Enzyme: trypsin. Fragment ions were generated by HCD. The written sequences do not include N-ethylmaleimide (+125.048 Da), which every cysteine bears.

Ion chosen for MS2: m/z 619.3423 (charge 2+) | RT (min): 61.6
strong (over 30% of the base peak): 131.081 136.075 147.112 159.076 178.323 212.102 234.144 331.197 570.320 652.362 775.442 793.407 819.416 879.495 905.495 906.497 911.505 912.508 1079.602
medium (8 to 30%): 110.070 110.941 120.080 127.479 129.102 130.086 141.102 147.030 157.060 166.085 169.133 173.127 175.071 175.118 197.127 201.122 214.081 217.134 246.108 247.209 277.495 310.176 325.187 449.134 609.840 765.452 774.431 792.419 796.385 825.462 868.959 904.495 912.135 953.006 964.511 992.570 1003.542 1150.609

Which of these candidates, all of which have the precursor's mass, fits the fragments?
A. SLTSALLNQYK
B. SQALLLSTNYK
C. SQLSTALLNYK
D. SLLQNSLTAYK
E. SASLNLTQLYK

E: SASLNLTQLYK. Totals of matched b and y ions: 3 for A, 2 for B, 2 for C, 3 for D and 9 for E.

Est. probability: 99%
Labelled peaks: y1 at 147.11, y2 at 310.18, y5 at 652.36, y6 at 765.45, y7 at 879.50, y8 at 992.57, y9 at 1079.60, b2 at 159.08, b3 at 246.11, y1-H2O at 129.10, y1-NH3 at 130.09, a2 at 131.08, Imm-Y at 136.08